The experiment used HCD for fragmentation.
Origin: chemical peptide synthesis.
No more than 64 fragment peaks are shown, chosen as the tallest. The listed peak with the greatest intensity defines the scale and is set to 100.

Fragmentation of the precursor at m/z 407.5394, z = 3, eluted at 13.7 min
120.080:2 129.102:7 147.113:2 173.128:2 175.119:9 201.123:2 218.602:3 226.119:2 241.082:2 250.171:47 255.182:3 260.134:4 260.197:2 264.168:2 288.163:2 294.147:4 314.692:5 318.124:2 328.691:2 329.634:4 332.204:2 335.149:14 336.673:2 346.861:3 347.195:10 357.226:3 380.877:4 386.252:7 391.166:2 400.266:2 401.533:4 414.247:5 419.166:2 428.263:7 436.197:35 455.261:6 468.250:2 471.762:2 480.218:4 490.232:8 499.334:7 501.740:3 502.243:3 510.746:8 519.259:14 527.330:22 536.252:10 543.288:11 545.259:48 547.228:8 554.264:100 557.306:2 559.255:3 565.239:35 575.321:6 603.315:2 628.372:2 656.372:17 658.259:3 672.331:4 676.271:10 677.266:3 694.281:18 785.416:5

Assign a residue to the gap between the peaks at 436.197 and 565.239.
Gap: 129.042 | Match: glutamate (E) | Residue mass: 129.043

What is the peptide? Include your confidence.
LSRAVEETC(cam)R
Posterior probability: 99%

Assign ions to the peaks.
[(173.128, "a2"), (175.119, "y1"), (201.123, "b2"), (218.602, "y3++"), (264.168, "b5++"), (318.124, "y2-NH3"), (328.691, "b6++"), (335.149, "y2"), (357.226, "b3"), (400.266, "a4"), (401.533, "prec-H2O+++"), (414.247, "internal-SRAV"), (419.166, "y3-NH3"), (428.263, "b4"), (436.197, "y3"), (499.334, "a5"), (501.740, "y8-H2O++"), (502.243, "y8-H2O++ iso1"), (510.746, "y8++"), (527.330, "b5"), (545.259, "y9-H2O++"), (547.228, "y4-H2O"), (554.264, "y9++"), (565.239, "y4"), (656.372, "b6"), (676.271, "y5-H2O"), (694.281, "y5"), (785.416, "b7")]

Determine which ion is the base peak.
The m/z 554.264 peak is y9++, meaning the last 9 residues (SRAVEETCR), charge 2+.